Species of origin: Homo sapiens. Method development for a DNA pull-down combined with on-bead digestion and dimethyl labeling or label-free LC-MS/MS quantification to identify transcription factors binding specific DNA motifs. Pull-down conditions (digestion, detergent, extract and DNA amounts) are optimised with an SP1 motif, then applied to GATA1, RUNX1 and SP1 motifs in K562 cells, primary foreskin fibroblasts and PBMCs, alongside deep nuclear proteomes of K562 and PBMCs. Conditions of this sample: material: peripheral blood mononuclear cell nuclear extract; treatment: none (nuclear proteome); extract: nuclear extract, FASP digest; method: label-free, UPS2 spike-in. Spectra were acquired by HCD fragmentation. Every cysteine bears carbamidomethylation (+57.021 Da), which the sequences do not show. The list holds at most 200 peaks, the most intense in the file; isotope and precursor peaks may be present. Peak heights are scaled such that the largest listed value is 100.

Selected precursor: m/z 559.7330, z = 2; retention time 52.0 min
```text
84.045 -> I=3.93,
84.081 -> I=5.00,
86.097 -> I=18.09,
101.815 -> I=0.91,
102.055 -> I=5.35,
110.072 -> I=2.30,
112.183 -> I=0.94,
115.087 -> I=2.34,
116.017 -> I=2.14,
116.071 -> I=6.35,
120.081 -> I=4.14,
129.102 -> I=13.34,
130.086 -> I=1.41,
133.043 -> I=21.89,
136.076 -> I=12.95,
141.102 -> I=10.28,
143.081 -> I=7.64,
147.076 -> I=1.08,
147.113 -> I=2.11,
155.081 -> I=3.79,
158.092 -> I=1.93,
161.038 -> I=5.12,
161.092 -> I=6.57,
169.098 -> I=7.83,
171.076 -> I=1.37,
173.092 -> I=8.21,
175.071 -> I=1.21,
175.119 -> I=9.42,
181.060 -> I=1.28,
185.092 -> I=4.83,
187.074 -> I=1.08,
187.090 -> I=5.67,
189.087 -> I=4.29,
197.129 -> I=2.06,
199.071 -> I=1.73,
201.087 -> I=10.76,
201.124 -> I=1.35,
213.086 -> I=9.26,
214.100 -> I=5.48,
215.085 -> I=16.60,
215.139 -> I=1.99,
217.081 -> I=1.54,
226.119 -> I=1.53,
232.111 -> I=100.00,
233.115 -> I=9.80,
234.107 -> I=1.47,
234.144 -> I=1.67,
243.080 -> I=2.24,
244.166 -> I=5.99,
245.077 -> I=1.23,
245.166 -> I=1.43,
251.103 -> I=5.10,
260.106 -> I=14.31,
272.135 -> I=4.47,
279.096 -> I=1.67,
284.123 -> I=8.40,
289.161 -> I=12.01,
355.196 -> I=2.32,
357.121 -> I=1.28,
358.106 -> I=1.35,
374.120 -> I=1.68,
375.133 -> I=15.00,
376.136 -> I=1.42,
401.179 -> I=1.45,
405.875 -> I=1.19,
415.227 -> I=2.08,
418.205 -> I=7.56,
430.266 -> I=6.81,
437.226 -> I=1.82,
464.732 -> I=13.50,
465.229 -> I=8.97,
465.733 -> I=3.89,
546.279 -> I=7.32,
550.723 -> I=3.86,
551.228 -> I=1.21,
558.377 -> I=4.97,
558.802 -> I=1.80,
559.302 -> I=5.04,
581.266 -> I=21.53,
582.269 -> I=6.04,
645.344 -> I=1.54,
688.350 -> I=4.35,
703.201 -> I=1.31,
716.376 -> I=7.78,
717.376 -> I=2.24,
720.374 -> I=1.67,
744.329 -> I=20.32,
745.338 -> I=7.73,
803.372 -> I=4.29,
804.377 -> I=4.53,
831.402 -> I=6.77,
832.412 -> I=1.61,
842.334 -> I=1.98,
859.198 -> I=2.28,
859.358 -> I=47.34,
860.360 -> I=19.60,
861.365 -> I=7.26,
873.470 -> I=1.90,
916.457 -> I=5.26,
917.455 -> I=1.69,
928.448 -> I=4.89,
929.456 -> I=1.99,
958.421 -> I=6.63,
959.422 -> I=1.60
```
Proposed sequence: CVDYYENR
Estimated probability: 99%
Runners-up: nothing close
Molecular formula: C47H67N13O17S | Intensity explained: 54% | Bond coverage: 7 of 7 | Protein match: Cytoplasmic FMR1-interacting protein 1 (CYFIP1, Q7L576) | Position in protein: 245-252 | Species: Homo sapiens | Order not fixed by the main ion series: none
Fragment annotation:
175.119 → y1
289.161 → y2
418.205 → y3
581.266 → y4
744.329 → y5
859.358 → y6
958.421 → y7
260.106 → b2
375.133 → b3
158.092 → y1-NH3
272.135 → y2-NH3
401.179 → y3-NH3
842.334 → y6-NH3
357.121 → b3-H2O
133.043 → a1
232.111 → a2
550.723 → prec-H2O++
251.103 → internal-DY-CO
279.096 → internal-DY
84.045 → immonium E-H2O
102.055 → immonium E
136.076 → immonium Y
233.115 → a2 iso1
376.136 → b3 iso1
551.228 → prec-H2O++ iso1
582.269 → y4 iso1
745.338 → y5 iso1
860.360 → y6 iso1
861.365 → y6 iso2
959.422 → y7 iso1